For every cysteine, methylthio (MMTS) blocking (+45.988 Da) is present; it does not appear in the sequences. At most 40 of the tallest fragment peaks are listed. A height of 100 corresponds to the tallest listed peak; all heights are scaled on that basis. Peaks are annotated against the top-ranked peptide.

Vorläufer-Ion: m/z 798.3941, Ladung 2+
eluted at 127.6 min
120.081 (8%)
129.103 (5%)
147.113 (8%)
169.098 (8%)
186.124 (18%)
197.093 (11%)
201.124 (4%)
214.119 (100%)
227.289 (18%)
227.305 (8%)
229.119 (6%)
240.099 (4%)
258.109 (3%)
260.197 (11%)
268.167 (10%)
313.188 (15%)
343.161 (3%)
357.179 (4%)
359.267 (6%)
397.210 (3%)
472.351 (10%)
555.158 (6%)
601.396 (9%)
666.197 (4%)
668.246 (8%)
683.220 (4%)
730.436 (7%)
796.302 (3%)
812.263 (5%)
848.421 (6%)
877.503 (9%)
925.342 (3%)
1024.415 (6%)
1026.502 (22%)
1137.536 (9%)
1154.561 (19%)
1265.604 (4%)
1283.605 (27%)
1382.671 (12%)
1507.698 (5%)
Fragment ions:
147.113 y1
260.197 y2
359.267 y3
472.351 y4
601.396 y5
730.436 y6
877.503 y7
1026.502 y8
1154.561 y9
1283.605 y10
1382.671 y11
214.119 b2
313.188 b3
129.103 y1-18
1137.536 y9-17
1265.604 y10-18
197.093 b2-17
186.124 a2
201.124 internal VE-28
229.119 internal VE
240.099 internal EQ-18
258.109 internal EQ
343.161 internal NVE
357.179 internal VEQ
555.158 internal CFEE
120.081 imm. F
Top hit: VNVEQCFEELVLK [very strong, 99%]
Modified residues: only the fixed ones
Molecular formula: C70H114N16O22S2
Calculated mass: 1594.7735 Da
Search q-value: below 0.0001
Measured neutral mass: 1594.774 Da

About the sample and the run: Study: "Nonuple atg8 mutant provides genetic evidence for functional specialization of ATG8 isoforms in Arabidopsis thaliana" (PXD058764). Sample organism: Arabidopsis thaliana. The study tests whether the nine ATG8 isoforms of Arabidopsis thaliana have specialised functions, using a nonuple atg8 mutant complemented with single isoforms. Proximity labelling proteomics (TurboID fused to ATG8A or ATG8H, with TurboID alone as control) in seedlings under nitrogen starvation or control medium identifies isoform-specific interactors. Sample conditions: strain: Col-0; material: seedlings, 7-day-old; extract: streptavidin pull-down of biotinylated proteins, on-bead trypsin digest. The protease here was trypsin. Acquired on Orbitrap Exploris 480 with HCD.